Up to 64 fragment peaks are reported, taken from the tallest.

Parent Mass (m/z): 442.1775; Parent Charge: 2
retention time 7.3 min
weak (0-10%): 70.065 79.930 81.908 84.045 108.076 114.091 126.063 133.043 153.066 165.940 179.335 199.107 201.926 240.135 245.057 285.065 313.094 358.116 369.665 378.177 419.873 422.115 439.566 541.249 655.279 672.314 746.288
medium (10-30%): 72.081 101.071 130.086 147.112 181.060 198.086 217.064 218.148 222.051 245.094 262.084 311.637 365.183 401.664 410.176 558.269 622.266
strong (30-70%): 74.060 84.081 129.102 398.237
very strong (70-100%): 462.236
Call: M[Oxidation]NC[Carbamidomethyl]PM[Oxidation]AK
Confidence: 0.99
Chemical formula: C33H58N10O12S3; Explained intensity: 63%; Cleavages seen: 5 of 6; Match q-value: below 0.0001; Protein: SAM domain-containing protein (MEDL_4681, A0A8S3PYR3); Protein positions: 56-62; Species: Mytilus edulis; Order taken from the database: M1-N2
Peaks accounted for:
ion	m/z
immonium P	70.065
immonium K-NH3	84.081
y(1)-H2O+	129.102
y(1)-NH3+	130.086
immonium C(cam)	133.043
y(1)+	147.112
b(2)-CH4SO+	198.086
y(2)+	218.148
b(2)-NH3+	245.057
b(2)+	262.084
y(5)++	311.637
b(3)-CH4SO+	358.116
y(3)+	365.183
y(4)-CH4SO+	398.237
p-CH4SO++	410.176
b(3)+	422.115
y(4)+	462.236
y(5)-CH4SO+	558.269
y(5)+	622.266
y(6)-CH4SO+	672.314

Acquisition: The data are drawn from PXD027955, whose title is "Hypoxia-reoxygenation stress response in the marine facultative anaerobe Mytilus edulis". Species: Mytilus edulis. Experimental condition: material: digestive gland mitochondria; extract: phosphoprotein enrichment; treatment: hypoxia-reoxygenation (10 min anoxia, 15 min reoxygenation). The protease used was trypsin. Spectra were acquired on Q Exactive.